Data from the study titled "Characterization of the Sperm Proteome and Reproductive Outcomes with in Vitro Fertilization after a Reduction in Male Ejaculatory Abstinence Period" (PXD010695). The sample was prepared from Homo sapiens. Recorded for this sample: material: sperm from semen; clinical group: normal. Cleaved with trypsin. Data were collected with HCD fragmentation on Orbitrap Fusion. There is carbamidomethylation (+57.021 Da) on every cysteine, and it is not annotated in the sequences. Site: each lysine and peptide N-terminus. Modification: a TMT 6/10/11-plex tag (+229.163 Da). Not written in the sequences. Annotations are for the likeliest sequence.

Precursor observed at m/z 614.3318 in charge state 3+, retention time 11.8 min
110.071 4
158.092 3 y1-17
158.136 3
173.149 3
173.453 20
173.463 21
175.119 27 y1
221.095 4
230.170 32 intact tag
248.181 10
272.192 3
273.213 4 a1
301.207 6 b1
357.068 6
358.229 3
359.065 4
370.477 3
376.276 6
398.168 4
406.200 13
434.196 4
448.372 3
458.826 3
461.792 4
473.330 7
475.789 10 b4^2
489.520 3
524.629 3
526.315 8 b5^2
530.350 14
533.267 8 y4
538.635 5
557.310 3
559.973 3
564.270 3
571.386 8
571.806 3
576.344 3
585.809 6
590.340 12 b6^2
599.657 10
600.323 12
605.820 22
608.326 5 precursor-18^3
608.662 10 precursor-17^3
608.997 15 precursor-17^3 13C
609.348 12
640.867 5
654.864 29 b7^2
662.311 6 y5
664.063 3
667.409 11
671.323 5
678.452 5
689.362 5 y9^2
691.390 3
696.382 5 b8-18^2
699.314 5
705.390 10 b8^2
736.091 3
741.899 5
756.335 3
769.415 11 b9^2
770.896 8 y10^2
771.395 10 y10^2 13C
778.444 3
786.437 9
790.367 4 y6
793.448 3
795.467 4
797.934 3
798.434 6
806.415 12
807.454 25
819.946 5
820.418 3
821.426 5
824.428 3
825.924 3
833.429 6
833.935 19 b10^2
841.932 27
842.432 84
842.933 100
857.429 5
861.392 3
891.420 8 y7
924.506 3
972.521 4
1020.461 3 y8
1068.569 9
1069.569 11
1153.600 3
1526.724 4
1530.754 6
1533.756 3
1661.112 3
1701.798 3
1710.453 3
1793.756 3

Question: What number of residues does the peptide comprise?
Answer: 11 residues.

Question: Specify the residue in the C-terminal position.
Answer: Arginine, R.

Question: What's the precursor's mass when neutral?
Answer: Subtract 1.00728 from the m/z and multiply the result by 3: 1839.974 Da.

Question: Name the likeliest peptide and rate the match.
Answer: AYKETQETQER (secure, 99%)

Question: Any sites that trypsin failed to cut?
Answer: Uncut after K3; total 1.

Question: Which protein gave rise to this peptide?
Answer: Translation initiation factor IF-3, mitochondrial (MTIF3, Q9H2K0), residues 250 to 260.

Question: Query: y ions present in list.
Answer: y1, y4, y5, y6, y7, y8, y9 and y10.

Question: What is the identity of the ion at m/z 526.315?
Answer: m/z 526.315 represents b5^2, namely the first 5 residues (AYKET), charge 2+.